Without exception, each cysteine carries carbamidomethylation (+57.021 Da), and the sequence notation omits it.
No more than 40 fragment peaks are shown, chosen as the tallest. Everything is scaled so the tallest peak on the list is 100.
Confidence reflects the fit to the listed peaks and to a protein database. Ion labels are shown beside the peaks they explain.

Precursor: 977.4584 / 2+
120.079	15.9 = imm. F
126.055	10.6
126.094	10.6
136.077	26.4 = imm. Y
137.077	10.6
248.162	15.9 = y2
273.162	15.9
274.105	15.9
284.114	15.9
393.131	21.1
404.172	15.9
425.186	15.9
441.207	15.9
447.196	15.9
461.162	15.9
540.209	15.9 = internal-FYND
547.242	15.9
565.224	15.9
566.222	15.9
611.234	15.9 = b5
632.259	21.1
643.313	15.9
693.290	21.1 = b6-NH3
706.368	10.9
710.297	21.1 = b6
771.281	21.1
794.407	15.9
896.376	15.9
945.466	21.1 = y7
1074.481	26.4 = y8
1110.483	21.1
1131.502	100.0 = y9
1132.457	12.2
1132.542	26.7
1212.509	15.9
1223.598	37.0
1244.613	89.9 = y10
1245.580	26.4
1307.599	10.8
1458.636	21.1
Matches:
1. AFYNDVLGEYEEYITK	90%
Precursor error: -1.1 ppm | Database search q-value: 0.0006 | Measured neutral mass: 1952.902 Da | Stretches of unproven order: A1-D5, Y10-I14, T15-K16

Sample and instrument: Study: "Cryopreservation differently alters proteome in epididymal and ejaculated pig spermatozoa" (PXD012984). The sample was obtained from Sus scrofa domesticus. Sample details: material: spermatozoa. Enzyme: trypsin. The experiment used TripleTOF 5600 as its mass spectrometer.